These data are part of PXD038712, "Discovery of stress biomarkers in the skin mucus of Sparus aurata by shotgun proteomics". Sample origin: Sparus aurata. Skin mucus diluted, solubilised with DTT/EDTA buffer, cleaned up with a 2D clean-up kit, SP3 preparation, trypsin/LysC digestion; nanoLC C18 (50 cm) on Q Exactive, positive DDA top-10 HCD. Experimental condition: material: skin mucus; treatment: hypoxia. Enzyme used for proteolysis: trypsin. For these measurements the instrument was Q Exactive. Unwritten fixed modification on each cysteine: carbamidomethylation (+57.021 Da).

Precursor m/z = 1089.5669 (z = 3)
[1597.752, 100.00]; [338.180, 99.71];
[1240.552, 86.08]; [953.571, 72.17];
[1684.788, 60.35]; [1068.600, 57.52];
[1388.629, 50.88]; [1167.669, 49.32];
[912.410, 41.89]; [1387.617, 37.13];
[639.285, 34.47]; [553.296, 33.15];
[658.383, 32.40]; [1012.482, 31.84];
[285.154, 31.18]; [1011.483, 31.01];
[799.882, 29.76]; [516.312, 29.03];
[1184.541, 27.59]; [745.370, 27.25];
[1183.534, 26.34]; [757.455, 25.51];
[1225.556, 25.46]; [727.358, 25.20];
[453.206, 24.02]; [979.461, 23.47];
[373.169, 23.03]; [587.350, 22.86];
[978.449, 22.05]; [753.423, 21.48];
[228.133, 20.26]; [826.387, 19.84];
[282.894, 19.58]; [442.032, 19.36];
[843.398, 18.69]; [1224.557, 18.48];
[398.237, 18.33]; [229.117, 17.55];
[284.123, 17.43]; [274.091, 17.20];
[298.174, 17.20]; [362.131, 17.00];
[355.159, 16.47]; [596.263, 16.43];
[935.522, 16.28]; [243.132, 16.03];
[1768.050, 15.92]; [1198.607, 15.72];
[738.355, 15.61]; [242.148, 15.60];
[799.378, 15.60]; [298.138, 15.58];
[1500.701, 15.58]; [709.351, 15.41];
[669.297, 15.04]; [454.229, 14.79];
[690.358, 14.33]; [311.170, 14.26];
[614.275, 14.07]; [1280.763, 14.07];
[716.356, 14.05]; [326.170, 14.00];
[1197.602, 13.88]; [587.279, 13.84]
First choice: STDGGLTLPIDNLYFDYTLVDPVVAAGALQK
Estimated confidence: strong
Chemical formula: C149H232N34O48 | Mass error: +0.9 ppm | Explained intensity: 27% | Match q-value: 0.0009 | Protein: Sialidase-1 (NEU1, A0A671WYB5) | Position in protein: 282-312 | Order not shown by the fragments: S1-L8, P9-T18, P22-V23, G27-K31
Interpreted peaks:
[1597.752, 100.00] (unknown); [338.180, 99.71] (unknown);
[1240.552, 86.08] (unknown); [953.571, 72.17] (y10);
[1684.788, 60.35] (unknown); [1068.600, 57.52] (y11);
[1388.629, 50.88] (unknown); [1167.669, 49.32] (y12);
[912.410, 41.89] (unknown); [1387.617, 37.13] (unknown);
[639.285, 34.47] (unknown); [553.296, 33.15] (internal PIDNL);
[658.383, 32.40] (y7); [1012.482, 31.84] (unknown);
[285.154, 31.18] (unknown); [1011.483, 31.01] (unknown);
[799.882, 29.76] (unknown); [516.312, 29.03] (y5);
[1184.541, 27.59] (unknown); [745.370, 27.25] (b8);
[1183.534, 26.34] (unknown); [757.455, 25.51] (y8);
[1225.556, 25.46] (unknown); [727.358, 25.20] (b8-H2O);
[453.206, 24.02] (unknown); [979.461, 23.47] (unknown);
[373.169, 23.03] (unknown); [587.350, 22.86] (y6);
[978.449, 22.05] (unknown); [753.423, 21.48] (unknown);
[228.133, 20.26] (internal GGL); [826.387, 19.84] (unknown);
[282.894, 19.58] (unknown); [442.032, 19.36] (unknown);
[843.398, 18.69] (unknown); [1224.557, 18.48] (unknown);
[398.237, 18.33] (unknown); [229.117, 17.55] (unknown);
[284.123, 17.43] (unknown); [274.091, 17.20] (unknown);
[298.174, 17.20] (unknown); [362.131, 17.00] (unknown);
[355.159, 16.47] (unknown); [596.263, 16.43] (unknown);
[935.522, 16.28] (unknown); [243.132, 16.03] (unknown);
[1768.050, 15.92] (unknown); [1198.607, 15.72] (unknown);
[738.355, 15.61] (unknown); [242.148, 15.60] (internal VAA);
[799.378, 15.60] (unknown); [298.138, 15.58] (unknown);
[1500.701, 15.58] (unknown); [709.351, 15.41] (unknown);
[669.297, 15.04] (unknown); [454.229, 14.79] (unknown);
[690.358, 14.33] (unknown); [311.170, 14.26] (unknown);
[614.275, 14.07] (b7-H2O); [1280.763, 14.07] (y13);
[716.356, 14.05] (internal PIDNLY); [326.170, 14.00] (internal PID);
[1197.602, 13.88] (unknown); [587.279, 13.84] (unknown)